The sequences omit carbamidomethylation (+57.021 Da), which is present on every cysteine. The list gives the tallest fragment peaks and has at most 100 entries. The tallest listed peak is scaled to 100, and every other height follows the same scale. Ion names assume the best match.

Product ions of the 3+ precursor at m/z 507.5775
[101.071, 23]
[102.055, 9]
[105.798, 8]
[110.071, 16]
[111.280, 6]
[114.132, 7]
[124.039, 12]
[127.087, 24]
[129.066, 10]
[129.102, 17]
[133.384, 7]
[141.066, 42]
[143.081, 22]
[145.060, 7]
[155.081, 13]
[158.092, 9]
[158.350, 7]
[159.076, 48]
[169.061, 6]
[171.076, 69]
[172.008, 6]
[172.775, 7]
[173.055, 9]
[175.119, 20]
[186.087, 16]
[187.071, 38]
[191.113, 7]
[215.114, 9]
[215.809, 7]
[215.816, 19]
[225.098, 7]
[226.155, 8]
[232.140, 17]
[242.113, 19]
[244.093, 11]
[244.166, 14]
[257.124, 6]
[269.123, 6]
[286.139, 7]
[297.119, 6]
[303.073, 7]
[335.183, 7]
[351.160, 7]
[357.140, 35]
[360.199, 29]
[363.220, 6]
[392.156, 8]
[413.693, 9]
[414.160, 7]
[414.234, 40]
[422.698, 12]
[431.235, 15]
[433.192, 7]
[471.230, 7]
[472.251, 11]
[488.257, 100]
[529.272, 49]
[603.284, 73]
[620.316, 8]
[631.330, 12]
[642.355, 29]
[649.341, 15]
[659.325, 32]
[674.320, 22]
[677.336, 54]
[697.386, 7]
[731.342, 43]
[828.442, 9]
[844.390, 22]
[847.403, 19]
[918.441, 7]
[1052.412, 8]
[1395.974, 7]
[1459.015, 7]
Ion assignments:
  175.12 y1+ +R
  232.14 y2+ +G
  360.20 y3+ +Q
  431.24 y4+ +A
  488.26 y5+ +G
  603.28 y6+ +D
  674.32 y7+ +A
  731.34 y8+ +G
  844.39 y9+ +P[Oxidation]
  422.70 y9++
  155.08 b2+ +GP
  677.34 b8+
  847.40 b10+ +P[Oxidation]G
  918.44 b11+ +A
  158.09 y1-NH3+
  215.11 y2-NH3+
  471.23 y5-NH3+
  413.69 y9-H2O++
  659.33 b8-H2O+
  127.09 a2+
  649.34 a8+
  129.07 int(AG)
  143.08 int(P[Oxidation]G-CO)
  145.06 int(SG)
  159.08 int(AD-CO)
  171.08 int(P[Oxidation]G)
  173.06 int(DG)
  186.09 int(QG)
  187.07 int(AD)
  225.10 int(HS)
  242.11 int(P[Oxidation]GA)
  244.09 int(GAD)
  257.12 int(GAQ)
  357.14 int(P[Oxidation]GAD)
  414.16 int(P[Oxidation]GADG)
  101.07 imm Q
  110.07 imm H
Suggested sequence: GPAGHSGLP[Oxidation]GADGAQGR (0.90)
Matched intensity: 67%
Backbone bonds with an ion: 10 of 16
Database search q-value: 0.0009
Source protein: Collagen type V alpha 3 chain (Col5a3, Q9JLI2)
Position in protein: 1105-1121
Protein's organism: Mus musculus

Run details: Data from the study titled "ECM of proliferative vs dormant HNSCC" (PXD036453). Organisms in this study: Homo sapiens and Mus musculus. Tumors mechanically disrupted, decellularized by sequential buffer extraction (CNCS kit) to enrich insoluble ECM; reduced (DTT), alkylated, PNGaseF-deglycosylated, Lys-C/trypsin digested, desalted; label-free LC-MS/MS on Orbitrap. Sample conditions: strain: HEp3; material: tumor xenograft; health: head and neck squamous cell carcinoma; tumor state: proliferative; extract: decellularized ECM-enriched insoluble fraction. Enzyme: trypsin. The mass spectrometer used for acquisition was LTQ Orbitrap Velos.